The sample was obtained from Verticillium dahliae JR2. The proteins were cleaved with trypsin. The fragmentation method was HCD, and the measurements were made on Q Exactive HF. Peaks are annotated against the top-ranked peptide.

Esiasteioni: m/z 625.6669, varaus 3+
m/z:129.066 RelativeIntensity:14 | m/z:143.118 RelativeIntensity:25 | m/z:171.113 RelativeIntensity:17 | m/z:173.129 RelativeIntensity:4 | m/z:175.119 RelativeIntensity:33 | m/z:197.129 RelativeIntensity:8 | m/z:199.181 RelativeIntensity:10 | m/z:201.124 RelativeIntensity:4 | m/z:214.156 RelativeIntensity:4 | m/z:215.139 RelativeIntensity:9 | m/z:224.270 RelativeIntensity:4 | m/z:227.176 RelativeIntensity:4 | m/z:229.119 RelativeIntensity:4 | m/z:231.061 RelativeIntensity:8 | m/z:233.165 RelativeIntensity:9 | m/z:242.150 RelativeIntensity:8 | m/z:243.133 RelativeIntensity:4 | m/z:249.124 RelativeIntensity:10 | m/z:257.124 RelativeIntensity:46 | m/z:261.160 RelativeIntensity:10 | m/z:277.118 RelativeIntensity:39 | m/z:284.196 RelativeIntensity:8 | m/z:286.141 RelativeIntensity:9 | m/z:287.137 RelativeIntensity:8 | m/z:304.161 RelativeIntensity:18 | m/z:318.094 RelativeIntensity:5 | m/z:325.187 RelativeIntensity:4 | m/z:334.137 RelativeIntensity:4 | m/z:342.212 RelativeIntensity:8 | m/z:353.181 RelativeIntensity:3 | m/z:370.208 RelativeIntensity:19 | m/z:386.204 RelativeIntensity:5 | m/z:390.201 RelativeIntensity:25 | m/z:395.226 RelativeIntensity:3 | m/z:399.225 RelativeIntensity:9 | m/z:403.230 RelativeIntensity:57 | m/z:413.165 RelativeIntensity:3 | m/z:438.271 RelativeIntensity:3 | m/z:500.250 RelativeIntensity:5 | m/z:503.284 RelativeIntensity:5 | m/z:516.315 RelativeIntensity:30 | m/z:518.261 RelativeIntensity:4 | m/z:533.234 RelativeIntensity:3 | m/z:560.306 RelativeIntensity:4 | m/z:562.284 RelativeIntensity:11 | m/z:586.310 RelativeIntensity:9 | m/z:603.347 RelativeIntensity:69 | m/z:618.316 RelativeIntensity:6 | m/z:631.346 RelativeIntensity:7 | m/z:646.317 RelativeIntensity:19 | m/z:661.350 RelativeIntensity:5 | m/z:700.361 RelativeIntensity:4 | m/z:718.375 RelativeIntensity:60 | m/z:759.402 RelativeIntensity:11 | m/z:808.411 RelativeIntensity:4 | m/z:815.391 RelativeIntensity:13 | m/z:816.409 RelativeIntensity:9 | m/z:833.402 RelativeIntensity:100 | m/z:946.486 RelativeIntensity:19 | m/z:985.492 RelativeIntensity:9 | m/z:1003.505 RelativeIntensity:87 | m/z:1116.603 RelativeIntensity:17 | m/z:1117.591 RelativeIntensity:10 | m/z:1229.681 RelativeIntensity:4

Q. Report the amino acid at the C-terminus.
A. R (arginine).

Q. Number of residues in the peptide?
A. Residues: 17.

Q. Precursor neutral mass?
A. The value is 1873.979 Da, the product of (m/z − 1.00728) and 3.

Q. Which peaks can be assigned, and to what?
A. 129.066 b2, 143.118 LG-CO internal, 171.113 LG internal, 173.129 SI-CO internal, 175.119 y1, 199.181 IL-CO internal, 201.124 SI internal, 214.156 QI-CO internal, 215.139 EI-CO internal, 227.176 IL internal, 229.119 LD internal, 231.061 DD internal, 233.165 IF-CO internal, 242.150 QI internal, 243.133 EI internal, 249.124 FE-CO internal, 257.124 b3, 261.160 IF internal, 277.118 FE internal, 284.196 ILG internal, 286.141 GLD internal, 287.137 y2-NH3, 304.161 y2, 318.094 DDS internal, 342.212 a4, 353.181 b4-NH3, 370.208 b4, 386.204 y3-NH3, 390.201 IFE internal, 399.225 LGLD internal, 403.230 y3, 500.250 b5-NH3, 503.284 IFEI internal, 516.315 y4, 518.261 QIFE internal, 603.347 y5, 646.317 b6, 700.361 y6-H2O, 718.375 y6, 759.402 b7, 815.391 y7-H2O, 833.402 y7, 946.486 y8, 985.492 y9-H2O, 1003.505 y9, 1229.681 y11

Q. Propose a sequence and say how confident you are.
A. GAQIFEILGLDDSIVER (99%)

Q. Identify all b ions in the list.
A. b2, b3, b4, b6 and b7.